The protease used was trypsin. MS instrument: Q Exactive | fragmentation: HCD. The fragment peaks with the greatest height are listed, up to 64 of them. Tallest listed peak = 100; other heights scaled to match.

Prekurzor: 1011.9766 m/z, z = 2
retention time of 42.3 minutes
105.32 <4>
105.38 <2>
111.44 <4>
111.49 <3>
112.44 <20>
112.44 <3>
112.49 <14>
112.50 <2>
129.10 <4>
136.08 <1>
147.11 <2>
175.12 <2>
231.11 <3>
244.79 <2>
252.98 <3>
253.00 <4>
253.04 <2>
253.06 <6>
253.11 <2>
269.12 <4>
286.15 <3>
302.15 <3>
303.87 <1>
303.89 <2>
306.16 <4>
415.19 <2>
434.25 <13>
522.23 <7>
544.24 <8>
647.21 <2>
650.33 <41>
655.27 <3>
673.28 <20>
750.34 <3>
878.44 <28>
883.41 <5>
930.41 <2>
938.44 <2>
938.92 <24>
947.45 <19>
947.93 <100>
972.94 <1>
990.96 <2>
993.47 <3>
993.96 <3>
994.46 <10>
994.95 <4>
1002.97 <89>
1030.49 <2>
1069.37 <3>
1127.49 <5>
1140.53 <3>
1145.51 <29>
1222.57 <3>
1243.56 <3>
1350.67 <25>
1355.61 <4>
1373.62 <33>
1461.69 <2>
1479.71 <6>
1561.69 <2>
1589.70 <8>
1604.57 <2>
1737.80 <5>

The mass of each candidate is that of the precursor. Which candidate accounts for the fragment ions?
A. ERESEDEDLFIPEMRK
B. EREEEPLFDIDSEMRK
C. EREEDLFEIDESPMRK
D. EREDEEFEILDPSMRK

Candidate B, EREEEPLFDIDSEMRK.

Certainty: secure
Assigned peaks: [(129.10, "y1-H2O"), (147.11, "y1"), (269.12, "b2-NH3"), (286.15, "b2"), (415.19, "b3"), (434.25, "y3"), (544.24, "b4"), (650.33, "y5"), (655.27, "b5-H2O"), (673.28, "b5"), (878.44, "y7"), (883.41, "b7"), (930.41, "b15-NH3^2+"), (938.44, "y15-H2O^2+"), (938.92, "b15^2+"), (947.45, "y15^2+"), (993.47, "y8"), (1002.97, "precursor-H2O^2+"), (1030.49, "b8"), (1127.49, "b9-H2O"), (1140.53, "y9"), (1145.51, "b9"), (1350.67, "y11"), (1355.61, "b11-H2O"), (1373.62, "b11"), (1461.69, "y12-H2O"), (1479.71, "y12"), (1561.69, "a13"), (1589.70, "b13"), (1737.80, "y14")]